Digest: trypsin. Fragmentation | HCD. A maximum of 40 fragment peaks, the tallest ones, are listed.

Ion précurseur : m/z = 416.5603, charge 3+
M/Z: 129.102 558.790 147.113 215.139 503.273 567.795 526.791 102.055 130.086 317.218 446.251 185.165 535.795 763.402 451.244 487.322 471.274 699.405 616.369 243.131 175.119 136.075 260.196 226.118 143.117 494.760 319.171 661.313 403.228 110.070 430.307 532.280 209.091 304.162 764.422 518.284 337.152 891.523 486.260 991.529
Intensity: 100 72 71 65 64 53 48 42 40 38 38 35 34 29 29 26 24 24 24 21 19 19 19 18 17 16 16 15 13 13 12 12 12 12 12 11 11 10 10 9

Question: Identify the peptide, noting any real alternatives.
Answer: LENKM[Oxidation]EGIGLK
Conf.: almost certain

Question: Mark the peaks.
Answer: {"y1-H2O": 129.102, "y10-H2O(2+)": 558.790, "y1": 147.113, "a2": 215.139, "y9(2+)": 503.273, "y10(2+)": 567.795, "imm(E)": 102.055, "y1-NH3": 130.086, "y3": 317.218, "y8(2+)": 446.251, "y10-CH4SO(2+)": 535.795, "y7": 763.402, "y5": 487.322, "y9-CH4SO(2+)": 471.274, "y7-CH4SO": 699.405, "y6": 616.369, "b2": 243.131, "y2": 260.196, "y9-NH3(2+)": 494.760}

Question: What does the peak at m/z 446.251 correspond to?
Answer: Ion: y8(2+). m/z: 446.251. Corresponds to the last 8 residues (KMEGIGLK), charge 2+.

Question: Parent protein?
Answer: PRA1 family protein 3 (ARL6IP5, O75915), residues 148 to 158.